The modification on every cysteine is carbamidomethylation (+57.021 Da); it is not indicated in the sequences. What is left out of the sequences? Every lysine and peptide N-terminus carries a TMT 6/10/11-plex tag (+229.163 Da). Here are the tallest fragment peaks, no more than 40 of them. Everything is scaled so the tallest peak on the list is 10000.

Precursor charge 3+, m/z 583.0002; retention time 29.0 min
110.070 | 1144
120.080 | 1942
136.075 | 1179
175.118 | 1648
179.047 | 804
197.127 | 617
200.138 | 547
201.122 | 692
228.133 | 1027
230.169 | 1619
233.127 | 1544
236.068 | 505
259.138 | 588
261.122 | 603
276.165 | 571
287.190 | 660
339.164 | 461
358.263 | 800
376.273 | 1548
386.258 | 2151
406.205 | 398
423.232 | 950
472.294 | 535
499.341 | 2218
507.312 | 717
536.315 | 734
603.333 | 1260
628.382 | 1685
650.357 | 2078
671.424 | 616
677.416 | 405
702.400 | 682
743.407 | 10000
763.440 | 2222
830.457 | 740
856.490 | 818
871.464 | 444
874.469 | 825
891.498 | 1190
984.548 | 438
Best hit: GVLEDIQLNLFTR, high
Precursor mass error: -5.2 ppm
Intensity explained: 71%
Bonds covered: 12 of 12
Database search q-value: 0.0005
Neutral mass: 1745.979 Da
Order not fixed by the main ion series: none
Identified fragments:
120.080	immonium F
175.118	y(1)
200.138	internal-LN-CO
228.133	internal-LN
230.169	cleaved tag
259.138	y(2)-NH3
276.165	y(2)
287.190	b(1)
358.263	a(2)
386.258	b(2)
406.205	y(3)-NH3
423.232	y(3)
499.341	b(3)
536.315	y(4)
628.382	b(4)
650.357	y(5)
743.407	b(5)
763.440	y(6)
856.490	b(6)
874.469	y(7)-NH3
891.498	y(7)
984.548	b(7)

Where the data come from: The digesting enzyme was trypsin. Ion dissociation was performed by HCD.